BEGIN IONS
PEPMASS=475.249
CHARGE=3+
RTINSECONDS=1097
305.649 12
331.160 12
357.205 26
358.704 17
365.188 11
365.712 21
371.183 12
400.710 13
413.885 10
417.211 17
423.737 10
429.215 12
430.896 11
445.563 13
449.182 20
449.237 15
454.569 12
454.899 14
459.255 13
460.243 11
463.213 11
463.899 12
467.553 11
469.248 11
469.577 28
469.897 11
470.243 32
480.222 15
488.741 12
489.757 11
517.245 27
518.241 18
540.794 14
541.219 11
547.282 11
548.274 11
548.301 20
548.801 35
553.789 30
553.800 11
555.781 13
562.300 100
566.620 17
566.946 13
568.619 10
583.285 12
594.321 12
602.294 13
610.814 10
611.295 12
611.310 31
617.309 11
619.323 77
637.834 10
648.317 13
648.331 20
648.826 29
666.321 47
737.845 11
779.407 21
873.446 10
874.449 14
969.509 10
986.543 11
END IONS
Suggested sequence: KSDKWIDIHNPA - 99%
Mods: none
Elemental formula: C64H98N18O19
Calculated mass: 1422.7256 Da
Bonds covered: 9 of 11
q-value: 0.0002
From protein: Methylmalonate-semialdehyde/malonate-semialdehyde dehydrogenase [acylating], mitochondrial (Aldh6a1, Q9EQ20)
Residues: 52-63
Neutral mass: 1422.725 Da
Order not fixed by the main ion series: S2-D3, P11-A12
What each peak is: 666.321 [y6]; 779.407 [y7]; 648.317 [y11^2]; 331.160 [b3]; 459.255 [b4]; 873.446 [b7]; 986.543 [b8]; 562.300 [b9^2]; 619.323 [b10^2]; 969.509 [b8-17]; 553.789 [b9-17^2]; 610.814 [b10-17^2]; 469.248 [prec-18^3]; 469.577 [prec-17^3]; 480.222 [DIHN internal]; 517.245 [SDKW internal]

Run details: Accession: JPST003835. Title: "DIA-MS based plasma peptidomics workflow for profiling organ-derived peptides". The analysed material came from Mus musculus. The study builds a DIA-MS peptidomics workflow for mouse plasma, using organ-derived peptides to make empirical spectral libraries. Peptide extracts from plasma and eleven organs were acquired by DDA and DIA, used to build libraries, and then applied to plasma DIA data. The peptides went into the measurement without being digested by a protease. Instrument | timsTOF HT.